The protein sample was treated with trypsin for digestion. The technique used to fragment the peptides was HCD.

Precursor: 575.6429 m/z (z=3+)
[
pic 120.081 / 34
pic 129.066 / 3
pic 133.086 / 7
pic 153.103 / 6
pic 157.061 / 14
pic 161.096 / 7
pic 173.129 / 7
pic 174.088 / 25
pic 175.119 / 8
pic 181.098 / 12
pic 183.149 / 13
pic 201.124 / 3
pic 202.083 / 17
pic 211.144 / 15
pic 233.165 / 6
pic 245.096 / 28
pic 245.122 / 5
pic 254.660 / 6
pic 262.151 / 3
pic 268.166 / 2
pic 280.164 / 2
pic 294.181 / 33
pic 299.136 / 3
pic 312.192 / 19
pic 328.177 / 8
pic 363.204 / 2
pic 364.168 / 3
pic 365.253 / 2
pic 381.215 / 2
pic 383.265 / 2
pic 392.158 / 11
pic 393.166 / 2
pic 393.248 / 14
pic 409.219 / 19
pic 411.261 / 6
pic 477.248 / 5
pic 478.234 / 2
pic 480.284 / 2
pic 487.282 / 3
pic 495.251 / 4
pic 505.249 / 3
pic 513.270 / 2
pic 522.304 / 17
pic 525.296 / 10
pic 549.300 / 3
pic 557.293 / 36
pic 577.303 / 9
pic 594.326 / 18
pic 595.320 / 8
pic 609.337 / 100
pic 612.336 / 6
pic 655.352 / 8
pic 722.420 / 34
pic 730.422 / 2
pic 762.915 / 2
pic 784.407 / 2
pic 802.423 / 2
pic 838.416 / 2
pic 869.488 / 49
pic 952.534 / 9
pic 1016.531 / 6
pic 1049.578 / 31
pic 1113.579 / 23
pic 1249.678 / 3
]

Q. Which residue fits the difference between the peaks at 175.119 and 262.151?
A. The spacing of 87.032 matches serine (S), whose residue mass is 87.032.

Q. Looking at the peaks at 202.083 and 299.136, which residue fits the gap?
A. Between the peaks lies a gap of 97.053, matching proline (P), for which the residue mass is 97.053.

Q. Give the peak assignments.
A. 175.12 = y1, 262.15 = y2, 409.22 = y3, 522.30 = y4, 609.34 = y5, 722.42 = y6, 869.49 = y7, 1016.53 = y8, 1113.58 = y9, 557.29 = y9^2+, 202.08 = b2, 299.14 = b3, 513.27 = b5, 612.34 = b6, 245.12 = y2-NH3, 1049.58 = y9-CH4SO, 525.30 = y9-CH4SO^2+, 594.33 = b6-H2O, 838.42 = b8-H2O, 174.09 = a2, 173.13 = int TV-CO, 183.15 = int PL-CO, 201.12 = int TV, 211.14 = int PL, 245.10 = int PM[+15.9949], 294.18 = int PLT-H2O, 312.19 = int PLT, 411.26 = int PLTV, 505.25 = int PM[+15.9949]FL, 655.35 = int PLTVPM[+15.9949], 120.08 = imm. F

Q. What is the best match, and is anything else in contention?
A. NSPLTVPM[+15.9949]FLSLFSR (confidence 99%)

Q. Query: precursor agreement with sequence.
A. theoretical_mz=575.6395; error=+5.9 ppm.

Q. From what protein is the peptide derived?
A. Myb-binding protein 1A (MYBBP1A, Q9BQG0), residues 990 to 1004.

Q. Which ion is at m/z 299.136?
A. The peak at m/z 299.136 is the ion b3, which here means the first 3 residues (NSP), charge 1+.